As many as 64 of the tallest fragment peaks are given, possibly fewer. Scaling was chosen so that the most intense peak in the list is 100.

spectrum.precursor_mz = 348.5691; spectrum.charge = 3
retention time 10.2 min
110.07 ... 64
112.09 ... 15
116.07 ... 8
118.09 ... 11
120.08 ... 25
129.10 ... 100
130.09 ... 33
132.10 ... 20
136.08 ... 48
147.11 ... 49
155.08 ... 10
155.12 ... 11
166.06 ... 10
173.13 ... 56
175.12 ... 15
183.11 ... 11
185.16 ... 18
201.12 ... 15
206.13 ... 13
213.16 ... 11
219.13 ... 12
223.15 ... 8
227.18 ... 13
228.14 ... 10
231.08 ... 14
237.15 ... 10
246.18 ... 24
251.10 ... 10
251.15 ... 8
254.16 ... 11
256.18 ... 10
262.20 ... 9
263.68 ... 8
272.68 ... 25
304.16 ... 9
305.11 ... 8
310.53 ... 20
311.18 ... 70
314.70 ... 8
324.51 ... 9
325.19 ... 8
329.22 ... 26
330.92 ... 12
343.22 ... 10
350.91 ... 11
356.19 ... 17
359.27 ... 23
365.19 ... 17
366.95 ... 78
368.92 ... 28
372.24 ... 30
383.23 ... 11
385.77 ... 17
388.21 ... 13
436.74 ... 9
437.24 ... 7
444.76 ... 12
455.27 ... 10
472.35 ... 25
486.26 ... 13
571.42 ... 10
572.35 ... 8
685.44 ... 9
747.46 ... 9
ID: RSKTVILVK
Match probability: 0.99
Other possibilities: none found
Intensity explained: 29% | Bond coverage: 6 of 8 | Protein match: Probable RNA-binding protein 19 (RBM19, Q9Y4C8) | Residues: 584-592 | Species: Homo sapiens | Observed mass: 1042.685 Da | Stretches of unproven order: R1-K3
Peaks accounted for:
112.09 → imm R-NH3
129.10 → y1-H2O
130.09 → y1-NH3
147.11 → y1
228.14 → b4-H2O²⁺
237.15 → b4²⁺
246.18 → y2
343.22 → b6²⁺
359.27 → y3
372.24 → b3
455.27 → b4-H2O
472.35 → y4
571.42 → y5
572.35 → b5
685.44 → b6

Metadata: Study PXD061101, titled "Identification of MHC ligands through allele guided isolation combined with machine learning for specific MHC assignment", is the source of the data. The sample under study is from Homo sapiens. Sample conditions: strain: LP-1; material: cell line MHC class I immunopeptides; extract: 35% acetonitrile C18 elution. No enzymatic digestion preceded the measurement of these peptides. For these measurements the instrument was Q Exactive and fragmentation was done by HCD.